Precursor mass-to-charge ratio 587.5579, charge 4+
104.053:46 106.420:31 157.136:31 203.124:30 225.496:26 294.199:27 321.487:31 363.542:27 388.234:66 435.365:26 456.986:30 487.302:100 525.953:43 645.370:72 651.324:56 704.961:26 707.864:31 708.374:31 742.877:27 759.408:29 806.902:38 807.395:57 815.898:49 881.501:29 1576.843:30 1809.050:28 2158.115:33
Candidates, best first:
- MVNIAMHGHNPVLSEMVVAAAR (60%)
- another sequence or form (40%)
Neutral mass: 2346.202 Da
Annotated peaks: {"104.053": "imm M", "203.124": "a2", "388.234": "y4", "487.302": "y5", "651.324": "b12++", "707.864": "b13++", "806.902": "b15-H2O++", "807.395": "b15-NH3++", "815.898": "b15++"}

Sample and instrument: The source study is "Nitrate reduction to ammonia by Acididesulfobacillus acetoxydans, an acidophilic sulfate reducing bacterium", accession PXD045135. The biological source of the sample is Acididesulfobacillus acetoxydans. Protein digestion was performed with trypsin. MS/MS on Orbitrap Exploris 480, fragmentation by HCD.